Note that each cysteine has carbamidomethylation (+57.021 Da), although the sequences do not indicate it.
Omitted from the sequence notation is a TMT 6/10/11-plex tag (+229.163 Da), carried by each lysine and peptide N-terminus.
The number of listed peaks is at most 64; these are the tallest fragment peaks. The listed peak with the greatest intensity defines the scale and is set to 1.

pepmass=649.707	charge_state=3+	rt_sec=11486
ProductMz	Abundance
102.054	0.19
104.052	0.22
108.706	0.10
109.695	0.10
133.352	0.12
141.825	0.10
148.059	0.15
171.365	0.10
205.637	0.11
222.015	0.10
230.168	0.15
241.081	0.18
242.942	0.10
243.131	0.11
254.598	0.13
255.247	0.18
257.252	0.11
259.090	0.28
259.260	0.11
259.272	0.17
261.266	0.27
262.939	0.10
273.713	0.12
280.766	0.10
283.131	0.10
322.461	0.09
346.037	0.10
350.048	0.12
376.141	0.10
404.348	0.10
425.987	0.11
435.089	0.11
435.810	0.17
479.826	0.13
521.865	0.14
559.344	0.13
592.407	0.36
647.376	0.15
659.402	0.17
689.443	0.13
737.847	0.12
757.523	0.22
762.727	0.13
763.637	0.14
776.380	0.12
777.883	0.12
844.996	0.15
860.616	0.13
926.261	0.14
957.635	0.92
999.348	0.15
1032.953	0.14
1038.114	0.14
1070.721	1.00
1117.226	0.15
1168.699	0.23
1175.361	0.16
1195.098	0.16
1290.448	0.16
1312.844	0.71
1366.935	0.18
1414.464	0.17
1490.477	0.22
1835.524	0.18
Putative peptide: KGILSLLEMNLEE
Est. probability: 99%
Mods: only the fixed ones; Molecular formula: C81[13C]8H153N17[15N]2O26S; Monoisotopic mass: 1946.1164 Da; Explained intensity: 38%; Observed mass: 1946.099 Da; Termini: one end was not made by the enzyme
Marked peaks:
1070.721: b6
957.635: b5
1312.844: b8
592.407: b7++
259.090: y2-H2O
757.523: b3
104.052: Imm-M
102.054: Imm-E
435.810: b4++
230.168: cleaved tag
148.059: y1

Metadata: Taxonomy: Mytilus galloprovincialis. Digest: trypsin. Note that the instrument was LTQ Orbitrap Elite.